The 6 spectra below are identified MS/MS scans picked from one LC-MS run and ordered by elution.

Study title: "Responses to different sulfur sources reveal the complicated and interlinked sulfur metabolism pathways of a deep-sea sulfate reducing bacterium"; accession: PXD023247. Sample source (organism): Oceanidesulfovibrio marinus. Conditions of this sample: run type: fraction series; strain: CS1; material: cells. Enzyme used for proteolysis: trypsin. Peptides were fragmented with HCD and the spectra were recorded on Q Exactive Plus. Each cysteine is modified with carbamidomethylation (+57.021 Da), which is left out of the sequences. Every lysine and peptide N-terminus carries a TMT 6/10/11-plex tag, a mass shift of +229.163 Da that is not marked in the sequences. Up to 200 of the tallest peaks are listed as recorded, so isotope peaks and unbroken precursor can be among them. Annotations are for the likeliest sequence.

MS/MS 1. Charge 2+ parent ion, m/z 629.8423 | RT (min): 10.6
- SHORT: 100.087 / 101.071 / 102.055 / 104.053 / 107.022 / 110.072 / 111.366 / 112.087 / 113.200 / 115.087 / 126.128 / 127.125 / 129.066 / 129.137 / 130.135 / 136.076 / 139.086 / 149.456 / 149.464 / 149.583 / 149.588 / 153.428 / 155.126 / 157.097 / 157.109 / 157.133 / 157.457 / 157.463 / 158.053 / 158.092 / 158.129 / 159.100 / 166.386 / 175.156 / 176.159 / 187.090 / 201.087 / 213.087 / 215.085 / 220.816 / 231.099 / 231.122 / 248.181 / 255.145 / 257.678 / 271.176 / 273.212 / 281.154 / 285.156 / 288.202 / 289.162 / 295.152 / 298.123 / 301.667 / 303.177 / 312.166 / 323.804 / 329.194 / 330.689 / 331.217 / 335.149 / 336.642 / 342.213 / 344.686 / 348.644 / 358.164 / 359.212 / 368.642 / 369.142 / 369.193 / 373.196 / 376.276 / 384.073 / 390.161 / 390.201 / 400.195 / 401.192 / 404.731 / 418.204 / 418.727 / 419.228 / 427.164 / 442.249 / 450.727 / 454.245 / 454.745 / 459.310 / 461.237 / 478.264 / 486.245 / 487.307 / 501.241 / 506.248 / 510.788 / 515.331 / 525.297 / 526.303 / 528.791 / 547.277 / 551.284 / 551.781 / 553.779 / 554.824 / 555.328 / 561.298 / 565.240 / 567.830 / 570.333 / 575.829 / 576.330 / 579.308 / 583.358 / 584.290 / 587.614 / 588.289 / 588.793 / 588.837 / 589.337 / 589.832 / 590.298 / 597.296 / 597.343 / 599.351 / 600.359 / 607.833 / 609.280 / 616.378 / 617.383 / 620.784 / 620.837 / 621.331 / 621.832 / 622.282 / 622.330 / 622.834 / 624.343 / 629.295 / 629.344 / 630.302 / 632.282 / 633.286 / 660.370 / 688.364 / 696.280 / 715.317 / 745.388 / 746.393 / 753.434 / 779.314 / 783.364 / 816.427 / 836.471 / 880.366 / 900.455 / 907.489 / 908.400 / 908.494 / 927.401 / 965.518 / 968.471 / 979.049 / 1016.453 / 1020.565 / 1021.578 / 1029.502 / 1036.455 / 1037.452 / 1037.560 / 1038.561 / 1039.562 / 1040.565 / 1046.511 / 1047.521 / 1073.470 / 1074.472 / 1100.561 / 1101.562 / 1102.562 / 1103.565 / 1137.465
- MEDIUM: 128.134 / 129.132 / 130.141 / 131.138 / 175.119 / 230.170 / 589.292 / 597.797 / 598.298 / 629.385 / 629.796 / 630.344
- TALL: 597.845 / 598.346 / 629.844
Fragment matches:
mz,ion
175.119,y1+ +R
288.202,y2+ +I
515.331,y5+ +GVA
616.378,y6+ +T
753.434,y7+ +H
359.212,b1+ +E
506.248,b2+ +M(+15.99)
401.192,b5++ +HTG
450.727,b6++ +V
486.245,b7++ +A
157.109,y1-H2O+
158.092,y1-NH3+
271.176,y2-NH3+
342.213,y3-NH3+
836.471,y8-CH4SO+
442.249,b2-CH4SO+
579.308,b3-CH4SO+
783.364,b5-H2O+
907.489,b7-CH4SO+
1020.565,b8-CH4SO+
331.217,a1+
597.845,precursor-CH4SO++
620.837,precursor-H2O++
629.844,precursor++
102.055,imm E
104.053,imm M
110.072,imm H
112.087,imm R-NH3
230.170,intact tag
126.128,reporter ion
127.125,reporter ion
128.134,reporter ion
129.132,reporter ion
129.137,reporter ion
130.135,reporter ion
130.141,reporter ion
131.138,reporter ion
598.346,precursor-CH4SO++ isotope
617.383,y6+ isotope
630.344,precursor++ isotope
908.494,b7-CH4SO+ isotope
Suggested sequence: EM(+15.99)HTGVAIR (confidence 90%)

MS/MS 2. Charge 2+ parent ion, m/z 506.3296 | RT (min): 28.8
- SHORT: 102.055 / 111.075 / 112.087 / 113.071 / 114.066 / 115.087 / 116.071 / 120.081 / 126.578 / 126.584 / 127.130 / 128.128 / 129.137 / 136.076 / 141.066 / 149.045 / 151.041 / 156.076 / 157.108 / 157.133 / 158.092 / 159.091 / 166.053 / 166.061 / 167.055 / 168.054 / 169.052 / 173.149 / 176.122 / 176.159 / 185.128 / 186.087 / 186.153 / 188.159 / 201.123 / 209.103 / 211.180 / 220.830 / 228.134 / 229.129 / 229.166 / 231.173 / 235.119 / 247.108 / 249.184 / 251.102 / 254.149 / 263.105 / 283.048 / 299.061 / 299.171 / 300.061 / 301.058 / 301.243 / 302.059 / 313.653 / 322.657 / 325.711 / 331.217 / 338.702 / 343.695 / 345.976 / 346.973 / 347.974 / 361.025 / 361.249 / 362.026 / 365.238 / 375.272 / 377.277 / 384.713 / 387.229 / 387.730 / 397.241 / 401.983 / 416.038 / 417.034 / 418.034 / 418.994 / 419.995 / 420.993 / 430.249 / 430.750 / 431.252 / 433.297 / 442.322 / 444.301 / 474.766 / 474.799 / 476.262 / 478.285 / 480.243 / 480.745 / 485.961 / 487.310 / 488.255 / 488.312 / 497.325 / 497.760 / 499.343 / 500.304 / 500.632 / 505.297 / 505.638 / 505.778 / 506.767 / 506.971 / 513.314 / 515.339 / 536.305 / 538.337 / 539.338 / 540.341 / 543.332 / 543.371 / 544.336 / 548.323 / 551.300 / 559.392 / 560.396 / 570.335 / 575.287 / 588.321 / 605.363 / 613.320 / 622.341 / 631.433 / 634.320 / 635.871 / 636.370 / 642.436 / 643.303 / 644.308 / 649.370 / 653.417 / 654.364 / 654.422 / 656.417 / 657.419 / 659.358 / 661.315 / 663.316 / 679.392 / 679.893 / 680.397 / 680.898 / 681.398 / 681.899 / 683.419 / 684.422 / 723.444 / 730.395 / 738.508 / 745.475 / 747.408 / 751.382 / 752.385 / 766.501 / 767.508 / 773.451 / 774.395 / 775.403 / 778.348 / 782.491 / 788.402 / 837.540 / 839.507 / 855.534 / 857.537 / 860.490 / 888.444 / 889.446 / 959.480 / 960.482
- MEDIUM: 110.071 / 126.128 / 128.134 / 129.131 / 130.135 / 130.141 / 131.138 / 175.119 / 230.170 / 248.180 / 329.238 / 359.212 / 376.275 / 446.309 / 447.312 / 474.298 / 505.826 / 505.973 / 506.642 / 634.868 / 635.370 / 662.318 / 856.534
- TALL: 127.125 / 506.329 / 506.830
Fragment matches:
mz,ion
175.119,y1+ +R
513.314,y5+
570.335,y6+ +G
683.419,y7+ +I
329.238,b1+ +V
442.322,b2+ +I
499.343,b3+ +G
837.540,b7+
157.108,y1-H2O+
158.092,y1-NH3+
301.243,a1+
497.325,precursor-H2O++
506.329,precursor++
112.087,imm R-NH3
230.170,intact tag
126.128,reporter ion
127.125,reporter ion
127.130,reporter ion
128.128,reporter ion
128.134,reporter ion
129.131,reporter ion
129.137,reporter ion
130.135,reporter ion
130.141,reporter ion
131.138,reporter ion
176.122,y1+ isotope
231.173,intact tag isotope
506.830,precursor++ isotope
684.422,y7+ isotope
Suggested sequence: VIGLPAGR (confidence 85%); else none of these (confidence 15%)
Taxon: Oceanidesulfovibrio marinus
Another precursor seems to contribute: EESSINALAK (3+), giving y1+ 376.275, y2+ 447.312, b2+ 488.255, y3+ 560.396, b3+ 575.287, y4+ 631.433, b4+ 662.318, y5+ 745.475, b5+ 775.403, b6+ 889.446, b7+ 960.482

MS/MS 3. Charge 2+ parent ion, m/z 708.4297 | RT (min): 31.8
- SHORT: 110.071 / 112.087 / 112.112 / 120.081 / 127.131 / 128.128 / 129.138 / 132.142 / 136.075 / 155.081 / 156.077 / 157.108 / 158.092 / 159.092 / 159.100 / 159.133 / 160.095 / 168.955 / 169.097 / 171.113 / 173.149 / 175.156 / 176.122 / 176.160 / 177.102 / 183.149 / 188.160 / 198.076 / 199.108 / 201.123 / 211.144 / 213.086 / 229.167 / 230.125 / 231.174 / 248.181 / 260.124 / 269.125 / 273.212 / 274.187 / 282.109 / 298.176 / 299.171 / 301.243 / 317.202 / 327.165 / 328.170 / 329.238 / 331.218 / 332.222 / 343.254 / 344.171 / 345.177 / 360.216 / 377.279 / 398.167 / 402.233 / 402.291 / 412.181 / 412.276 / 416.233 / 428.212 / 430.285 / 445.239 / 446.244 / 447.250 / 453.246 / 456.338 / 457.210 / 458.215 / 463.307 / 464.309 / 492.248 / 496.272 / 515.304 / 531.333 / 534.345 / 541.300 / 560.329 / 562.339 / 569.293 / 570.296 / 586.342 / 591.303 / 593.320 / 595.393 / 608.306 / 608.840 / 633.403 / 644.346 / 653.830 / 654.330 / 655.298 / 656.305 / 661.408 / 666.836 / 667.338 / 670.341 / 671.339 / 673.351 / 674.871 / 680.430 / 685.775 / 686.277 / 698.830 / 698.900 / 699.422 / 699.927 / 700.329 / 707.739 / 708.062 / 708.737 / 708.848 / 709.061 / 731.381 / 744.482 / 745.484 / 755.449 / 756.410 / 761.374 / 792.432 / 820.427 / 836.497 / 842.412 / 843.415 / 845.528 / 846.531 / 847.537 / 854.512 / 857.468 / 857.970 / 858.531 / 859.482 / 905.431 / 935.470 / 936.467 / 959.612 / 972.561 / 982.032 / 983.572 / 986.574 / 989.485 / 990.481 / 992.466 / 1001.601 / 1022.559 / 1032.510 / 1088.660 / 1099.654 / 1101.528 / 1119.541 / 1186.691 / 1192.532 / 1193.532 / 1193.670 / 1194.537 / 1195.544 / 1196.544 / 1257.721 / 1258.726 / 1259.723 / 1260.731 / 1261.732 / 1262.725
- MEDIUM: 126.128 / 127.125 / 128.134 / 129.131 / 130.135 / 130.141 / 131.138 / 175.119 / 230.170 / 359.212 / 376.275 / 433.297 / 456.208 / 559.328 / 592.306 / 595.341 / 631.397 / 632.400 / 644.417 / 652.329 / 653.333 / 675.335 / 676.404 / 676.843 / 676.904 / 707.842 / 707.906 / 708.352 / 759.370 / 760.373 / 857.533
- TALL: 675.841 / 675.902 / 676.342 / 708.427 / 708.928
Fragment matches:
mz,ion
376.275,y1+ +K
433.297,y2+ +G
562.339,y3+ +E
661.408,y4+ +V
857.533,y6+ +PV
986.574,y7+ +E
1099.654,y8+ +L
317.202,b1+ +S
430.285,b2+ +L
559.328,b3+ +E
755.449,b5+ +PV
854.512,b6+ +V
412.276,b2-H2O+
402.291,a2+
531.333,a3+
699.422,precursor-H2O++
708.427,precursor++
230.170,intact tag
126.128,reporter ion
127.125,reporter ion
127.131,reporter ion
128.128,reporter ion
128.134,reporter ion
129.131,reporter ion
129.138,reporter ion
130.135,reporter ion
130.141,reporter ion
131.138,reporter ion
132.142,reporter ion isotope
231.174,intact tag isotope
377.279,y1+ isotope
560.329,b3+ isotope
699.927,precursor-H2O++ isotope
708.928,precursor++ isotope
858.531,y6+ isotope
Suggested sequence: SLEPVVEGK (confidence 90%)

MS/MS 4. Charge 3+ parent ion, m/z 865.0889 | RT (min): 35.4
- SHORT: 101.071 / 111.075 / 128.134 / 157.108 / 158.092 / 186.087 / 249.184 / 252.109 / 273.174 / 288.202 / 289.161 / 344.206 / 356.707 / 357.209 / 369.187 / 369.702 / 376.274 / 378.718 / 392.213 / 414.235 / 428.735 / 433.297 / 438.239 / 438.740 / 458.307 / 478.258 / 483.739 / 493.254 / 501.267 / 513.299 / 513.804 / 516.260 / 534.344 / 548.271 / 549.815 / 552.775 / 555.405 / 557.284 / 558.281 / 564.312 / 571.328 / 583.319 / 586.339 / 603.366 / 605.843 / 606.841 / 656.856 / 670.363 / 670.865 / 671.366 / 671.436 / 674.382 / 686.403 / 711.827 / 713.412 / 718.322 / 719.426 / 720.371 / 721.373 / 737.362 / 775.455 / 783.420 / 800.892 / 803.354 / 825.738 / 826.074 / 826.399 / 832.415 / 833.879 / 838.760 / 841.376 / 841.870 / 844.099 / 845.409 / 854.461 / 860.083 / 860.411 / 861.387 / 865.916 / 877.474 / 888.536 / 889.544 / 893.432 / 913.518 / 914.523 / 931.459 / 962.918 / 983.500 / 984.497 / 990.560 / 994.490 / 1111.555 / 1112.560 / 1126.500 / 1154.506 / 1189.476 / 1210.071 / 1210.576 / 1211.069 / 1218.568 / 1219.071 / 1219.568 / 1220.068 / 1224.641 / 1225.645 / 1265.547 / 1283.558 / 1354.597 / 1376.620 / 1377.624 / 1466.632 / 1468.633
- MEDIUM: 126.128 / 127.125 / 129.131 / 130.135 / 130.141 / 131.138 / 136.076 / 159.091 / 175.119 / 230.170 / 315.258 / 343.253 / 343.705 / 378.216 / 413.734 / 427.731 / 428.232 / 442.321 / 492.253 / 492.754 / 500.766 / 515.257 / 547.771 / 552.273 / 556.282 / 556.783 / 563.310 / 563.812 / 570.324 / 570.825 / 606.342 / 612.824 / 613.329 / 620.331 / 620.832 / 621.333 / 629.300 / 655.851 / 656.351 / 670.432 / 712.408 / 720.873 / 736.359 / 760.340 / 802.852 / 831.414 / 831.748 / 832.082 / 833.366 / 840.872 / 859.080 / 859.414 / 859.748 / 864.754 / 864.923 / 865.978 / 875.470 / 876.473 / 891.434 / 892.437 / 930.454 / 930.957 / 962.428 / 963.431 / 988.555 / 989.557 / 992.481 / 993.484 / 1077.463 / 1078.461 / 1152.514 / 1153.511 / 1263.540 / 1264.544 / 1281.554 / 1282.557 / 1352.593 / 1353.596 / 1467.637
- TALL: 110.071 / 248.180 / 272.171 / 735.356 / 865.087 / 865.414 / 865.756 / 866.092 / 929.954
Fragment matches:
mz,ion
175.119,y1+ +R
735.356,y5+
552.273,y8++ +RPD
1218.568,y9+ +D
711.827,y11++ +FG
840.872,y13++ +EE
343.253,b1+ +I
442.321,b2+ +V
555.405,b3+ +L
670.432,b4+ +D
913.518,b7+ +GAD
929.954,b15++
1210.071,b19++
157.108,y1-H2O+
158.092,y1-NH3+
315.258,a1+
859.080,precursor-H2O+++
865.087,precursor+++
369.187,internal-DRP
110.071,imm H
136.076,imm Y
230.170,intact tag
126.128,reporter ion
127.125,reporter ion
128.134,reporter ion
129.131,reporter ion
130.135,reporter ion
130.141,reporter ion
131.138,reporter ion
111.075,imm H isotope
552.775,y8++ isotope
671.436,b4+ isotope
736.359,y5+ isotope
737.362,y5+ 2nd isotope
841.376,y13++ isotope
841.870,y13++ 2nd isotope
859.414,precursor-H2O+++ isotope
859.748,precursor-H2O+++ 2nd isotope
860.083,precursor-H2O+++ 3rd isotope
914.523,b7+ isotope
930.454,b15++ isotope
930.957,b15++ 2nd isotope
931.459,b15++ 3rd isotope
1210.576,b19++ isotope
1211.069,b19++ 2nd isotope
1219.568,y9+ isotope
Suggested sequence: IVLDGADEEFGDRPDPYYHR (confidence 99%)
Taxon: Oceanidesulfovibrio marinus

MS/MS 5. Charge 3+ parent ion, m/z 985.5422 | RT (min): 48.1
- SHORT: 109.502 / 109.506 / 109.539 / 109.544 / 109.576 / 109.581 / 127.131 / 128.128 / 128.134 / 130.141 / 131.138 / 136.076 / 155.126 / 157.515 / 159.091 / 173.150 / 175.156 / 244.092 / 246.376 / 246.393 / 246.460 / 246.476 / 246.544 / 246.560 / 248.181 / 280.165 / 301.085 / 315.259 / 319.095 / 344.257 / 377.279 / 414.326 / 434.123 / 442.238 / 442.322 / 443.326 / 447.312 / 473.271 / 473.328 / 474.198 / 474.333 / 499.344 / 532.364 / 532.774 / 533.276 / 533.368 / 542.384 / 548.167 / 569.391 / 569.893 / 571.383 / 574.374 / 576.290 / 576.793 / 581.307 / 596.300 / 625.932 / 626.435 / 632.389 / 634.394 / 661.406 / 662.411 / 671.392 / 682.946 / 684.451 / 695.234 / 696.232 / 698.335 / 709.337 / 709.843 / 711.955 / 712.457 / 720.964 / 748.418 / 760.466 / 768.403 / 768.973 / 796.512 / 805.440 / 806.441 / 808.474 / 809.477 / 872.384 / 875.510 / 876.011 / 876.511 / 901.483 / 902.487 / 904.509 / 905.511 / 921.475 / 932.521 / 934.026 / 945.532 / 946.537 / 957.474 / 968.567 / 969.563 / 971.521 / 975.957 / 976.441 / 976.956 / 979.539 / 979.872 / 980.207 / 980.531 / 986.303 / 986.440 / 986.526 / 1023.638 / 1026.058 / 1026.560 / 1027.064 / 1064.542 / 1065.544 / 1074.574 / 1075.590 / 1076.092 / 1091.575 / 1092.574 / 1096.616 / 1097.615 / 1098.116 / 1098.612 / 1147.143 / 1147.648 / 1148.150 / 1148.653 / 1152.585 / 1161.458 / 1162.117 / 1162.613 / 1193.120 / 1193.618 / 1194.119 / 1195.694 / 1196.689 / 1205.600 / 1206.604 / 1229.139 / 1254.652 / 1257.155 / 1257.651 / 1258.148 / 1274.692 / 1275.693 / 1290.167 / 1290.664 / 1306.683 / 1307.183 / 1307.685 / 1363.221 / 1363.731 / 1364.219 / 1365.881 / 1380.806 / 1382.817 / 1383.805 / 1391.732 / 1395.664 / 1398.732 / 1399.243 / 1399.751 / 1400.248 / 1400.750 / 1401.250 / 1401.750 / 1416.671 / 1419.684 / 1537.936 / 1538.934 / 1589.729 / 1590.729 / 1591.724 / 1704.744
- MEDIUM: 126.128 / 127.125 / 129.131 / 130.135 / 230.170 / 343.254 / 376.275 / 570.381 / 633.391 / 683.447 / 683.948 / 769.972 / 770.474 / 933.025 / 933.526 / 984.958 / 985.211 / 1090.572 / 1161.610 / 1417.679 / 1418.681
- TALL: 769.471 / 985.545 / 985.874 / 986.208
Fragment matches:
mz,ion
376.275,y1+ +K
447.312,y2+ +A
633.391,y3+ +W
748.418,y4+ +D
805.440,y5+ +G
904.509,y6+ +V
1090.572,y8+ +GE
1205.600,y9+ +D
1417.679,y11+ +PD
709.337,y11++
1589.729,y13+ +GD
1704.744,y14+ +D
1193.120,y18++
1257.155,y20++ +GA
1306.683,y21++ +V
343.254,b1+ +I
442.322,b2+ +V
499.344,b3+ +G
570.381,b4+ +A
569.391,b7++ +PLK
625.932,b8++ +I
1365.881,b9+ +D
683.447,b9++
711.955,b10++ +G
1537.936,b11+ +D
769.471,b11++
875.510,b13++ +PD
933.025,b14++ +D
1026.058,b16++ +GE
1075.590,b17++ +V
1161.610,b19++ +GD
1254.652,b20++ +W
1290.167,b21++ +A
760.466,b11-H2O++
315.259,a1+
414.326,a2+
542.384,a4+
979.539,precursor-H2O+++
985.545,precursor+++
796.512,internal-PLKID
159.091,imm W
230.170,intact tag
126.128,reporter ion
127.125,reporter ion
127.131,reporter ion
128.128,reporter ion
128.134,reporter ion
129.131,reporter ion
130.135,reporter ion
130.141,reporter ion
131.138,reporter ion
344.257,b1+ isotope
377.279,y1+ isotope
443.326,b2+ isotope
569.893,b7++ isotope
571.383,b4+ isotope
626.435,b8++ isotope
634.394,y3+ isotope
683.948,b9++ isotope
684.451,b9++ 2nd isotope
709.843,y11++ isotope
712.457,b10++ isotope
769.972,b11++ isotope
770.474,b11++ 2nd isotope
806.441,y5+ isotope
876.011,b13++ isotope
876.511,b13++ 2nd isotope
905.511,y6+ isotope
933.526,b14++ isotope
934.026,b14++ 2nd isotope
979.872,precursor-H2O+++ isotope
980.207,precursor-H2O+++ 2nd isotope
985.874,precursor+++ isotope
986.208,precursor+++ 2nd isotope
1026.560,b16++ isotope
1027.064,b16++ 2nd isotope
1076.092,b17++ isotope
1091.575,y8+ isotope
1092.574,y8+ 2nd isotope
1162.117,b19++ isotope
1162.613,b19++ 2nd isotope
1193.618,y18++ isotope
1194.119,y18++ 2nd isotope
1206.604,y9+ isotope
1257.651,y20++ isotope
1258.148,y20++ 2nd isotope
1290.664,b21++ isotope
1307.183,y21++ isotope
1307.685,y21++ 2nd isotope
1418.681,y11+ isotope
1419.684,y11+ 2nd isotope
1538.934,b11+ isotope
1590.729,y13+ isotope
1591.724,y13+ 2nd isotope
Suggested sequence: IVGAPLKIDGDPDDGEVGDWAK (confidence 99%)
Taxon: Oceanidesulfovibrio marinus

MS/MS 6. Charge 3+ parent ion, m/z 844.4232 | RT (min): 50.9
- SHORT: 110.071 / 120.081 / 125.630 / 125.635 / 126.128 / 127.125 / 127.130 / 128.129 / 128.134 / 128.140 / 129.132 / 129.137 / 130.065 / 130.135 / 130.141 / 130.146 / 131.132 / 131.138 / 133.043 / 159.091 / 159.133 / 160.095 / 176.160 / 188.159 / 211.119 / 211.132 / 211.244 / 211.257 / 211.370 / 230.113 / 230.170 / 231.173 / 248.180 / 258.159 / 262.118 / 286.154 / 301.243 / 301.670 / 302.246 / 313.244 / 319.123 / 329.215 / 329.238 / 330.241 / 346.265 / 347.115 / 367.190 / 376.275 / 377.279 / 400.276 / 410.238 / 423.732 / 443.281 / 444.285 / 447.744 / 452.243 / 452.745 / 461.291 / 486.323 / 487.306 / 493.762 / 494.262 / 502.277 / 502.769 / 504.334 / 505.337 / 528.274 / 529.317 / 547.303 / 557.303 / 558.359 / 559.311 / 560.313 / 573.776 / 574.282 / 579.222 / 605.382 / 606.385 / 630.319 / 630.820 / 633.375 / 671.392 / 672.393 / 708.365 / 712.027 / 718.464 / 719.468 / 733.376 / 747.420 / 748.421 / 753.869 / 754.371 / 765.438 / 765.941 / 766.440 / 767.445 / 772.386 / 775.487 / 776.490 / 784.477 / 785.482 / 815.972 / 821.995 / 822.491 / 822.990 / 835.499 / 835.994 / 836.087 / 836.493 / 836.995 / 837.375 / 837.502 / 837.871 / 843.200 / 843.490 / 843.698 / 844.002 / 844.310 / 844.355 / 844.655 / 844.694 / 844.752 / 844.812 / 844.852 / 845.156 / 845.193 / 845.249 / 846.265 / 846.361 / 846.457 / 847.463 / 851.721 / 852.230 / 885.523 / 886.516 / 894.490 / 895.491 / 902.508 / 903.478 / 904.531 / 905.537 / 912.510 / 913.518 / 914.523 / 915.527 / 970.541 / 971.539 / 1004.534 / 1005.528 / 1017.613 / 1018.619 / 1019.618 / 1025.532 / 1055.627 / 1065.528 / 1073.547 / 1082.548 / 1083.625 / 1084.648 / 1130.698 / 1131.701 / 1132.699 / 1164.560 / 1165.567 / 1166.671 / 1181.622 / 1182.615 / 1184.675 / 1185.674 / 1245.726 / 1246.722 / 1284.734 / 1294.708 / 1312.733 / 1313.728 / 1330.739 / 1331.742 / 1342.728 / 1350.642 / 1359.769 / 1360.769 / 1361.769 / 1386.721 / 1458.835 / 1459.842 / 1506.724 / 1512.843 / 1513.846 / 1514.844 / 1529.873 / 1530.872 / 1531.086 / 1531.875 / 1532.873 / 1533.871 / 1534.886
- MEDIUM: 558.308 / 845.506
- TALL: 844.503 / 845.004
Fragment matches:
mz,ion
376.275,y1+ +K
504.334,y2+ +Q
633.375,y3+ +E
747.420,y4+ +N
894.490,y5+ +F
447.744,y5++
1025.532,y6+ +M
1082.548,y7+ +G
1181.622,y8+ +V
400.276,b2+ +AV
529.317,b3+ +E
733.376,b5+ +M(+15.99)G
846.457,b6+ +L
903.478,b7+ +G
1004.534,b8+ +T
1164.560,b9+ +C
1350.642,b10+ +W
1506.724,b12+ +VG
486.323,y2-H2O+
487.306,y2-NH3+
1065.528,y7-NH3+
120.081,imm F
133.043,imm C(cam)
159.091,imm W
230.170,intact tag
126.128,reporter ion
127.125,reporter ion
127.130,reporter ion
128.129,reporter ion
128.134,reporter ion
128.140,reporter ion
129.132,reporter ion
129.137,reporter ion
130.135,reporter ion
130.141,reporter ion
130.146,reporter ion
131.132,reporter ion
131.138,reporter ion
160.095,imm W isotope
231.173,intact tag isotope
377.279,y1+ isotope
505.337,y2+ isotope
748.421,y4+ isotope
847.463,b6+ isotope
895.491,y5+ isotope
1165.567,b9+ isotope
1182.615,y8+ isotope
Suggested sequence: AVEM(+15.99)GLGTCWVGMFNEQK (confidence 95%)
Taxon: Oceanidesulfovibrio marinus
Another precursor seems to contribute: VNDILEGLTQK (2+), giving b2+ 443.281, b3+ 558.308, y3+ 605.382, b4+ 671.392, y4+ 718.464, y5+ 775.487, b5+ 784.477, y6+ 904.531, b6+ 913.518, b7+ 970.541, y7+ 1017.613, b8+ 1083.625, y8+ 1130.698, b9+ 1184.675, y9+ 1245.726, b10+ 1312.733, y10+ 1359.769